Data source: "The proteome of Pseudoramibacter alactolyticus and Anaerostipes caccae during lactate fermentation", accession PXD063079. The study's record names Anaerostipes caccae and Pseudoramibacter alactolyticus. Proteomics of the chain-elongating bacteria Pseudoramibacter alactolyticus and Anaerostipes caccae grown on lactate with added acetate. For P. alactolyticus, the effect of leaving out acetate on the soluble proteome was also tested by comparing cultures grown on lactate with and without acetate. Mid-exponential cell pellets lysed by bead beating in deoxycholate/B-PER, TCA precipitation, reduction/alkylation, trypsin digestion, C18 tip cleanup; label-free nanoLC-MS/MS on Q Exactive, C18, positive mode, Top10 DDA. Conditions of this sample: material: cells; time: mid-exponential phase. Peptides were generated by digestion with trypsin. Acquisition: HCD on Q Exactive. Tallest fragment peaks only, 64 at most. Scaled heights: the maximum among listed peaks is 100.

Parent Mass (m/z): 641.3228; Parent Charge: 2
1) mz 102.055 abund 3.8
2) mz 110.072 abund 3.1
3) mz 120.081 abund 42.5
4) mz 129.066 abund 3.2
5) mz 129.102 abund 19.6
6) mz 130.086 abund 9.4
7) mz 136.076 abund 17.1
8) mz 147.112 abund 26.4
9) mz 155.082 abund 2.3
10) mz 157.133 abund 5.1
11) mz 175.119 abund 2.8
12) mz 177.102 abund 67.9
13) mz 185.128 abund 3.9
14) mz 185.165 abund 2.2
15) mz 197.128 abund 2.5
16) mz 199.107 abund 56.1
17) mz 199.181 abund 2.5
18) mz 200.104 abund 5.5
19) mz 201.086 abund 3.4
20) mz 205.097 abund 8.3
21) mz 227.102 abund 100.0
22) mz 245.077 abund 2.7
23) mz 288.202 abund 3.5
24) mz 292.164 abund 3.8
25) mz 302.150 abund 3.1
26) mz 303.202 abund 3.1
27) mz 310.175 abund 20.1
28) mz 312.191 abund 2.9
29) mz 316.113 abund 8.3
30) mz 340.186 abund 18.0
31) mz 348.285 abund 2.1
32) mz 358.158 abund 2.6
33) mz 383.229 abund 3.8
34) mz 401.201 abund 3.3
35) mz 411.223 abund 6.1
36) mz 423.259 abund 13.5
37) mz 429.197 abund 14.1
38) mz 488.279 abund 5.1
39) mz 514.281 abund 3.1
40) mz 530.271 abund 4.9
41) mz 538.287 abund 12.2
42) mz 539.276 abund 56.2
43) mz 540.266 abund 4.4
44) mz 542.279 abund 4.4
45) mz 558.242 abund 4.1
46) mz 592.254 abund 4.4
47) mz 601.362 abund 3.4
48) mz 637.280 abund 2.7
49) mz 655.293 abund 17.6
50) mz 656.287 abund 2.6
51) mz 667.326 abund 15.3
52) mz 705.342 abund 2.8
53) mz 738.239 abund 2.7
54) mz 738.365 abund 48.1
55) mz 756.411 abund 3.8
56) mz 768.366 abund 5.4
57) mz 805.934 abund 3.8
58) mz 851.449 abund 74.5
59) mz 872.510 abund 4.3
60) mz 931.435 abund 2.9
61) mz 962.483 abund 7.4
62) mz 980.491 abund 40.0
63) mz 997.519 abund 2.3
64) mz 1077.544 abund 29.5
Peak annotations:
  102.055 imm E
  120.081 imm F
  129.102 y1-18
  130.086 y1-17
  136.076 imm Y
  147.112 y1
  157.133 internal IA-28
  177.102 a2
  185.128 internal IA
  199.107 internal PE-28
  201.086 internal AE
  205.097 b2
  227.102 internal PE
  245.077 internal ED
  292.164 y2-18
  302.150 b3
  310.175 y2
  316.113 internal AED
  340.186 internal PEI
  358.158 internal EDL
  411.223 internal PEIA
  423.259 y3
  429.197 internal IAED
  530.271 y9-18^2
  538.287 y4
  539.276 y9^2
  540.266 internal PEIAE
  655.293 internal PEIAED
  667.326 y5
  738.365 y6
  851.449 y7
  962.483 y8-18
  980.491 y8
  1077.544 y9
Candidates, best first:
1) GFPEIAEDLYK - confident
Mods: none | Calculated monoisotopic mass: 1280.6289 Da | Error: +1.7 ppm | Intensity explained: 88% | Bonds covered: 9 of 10 | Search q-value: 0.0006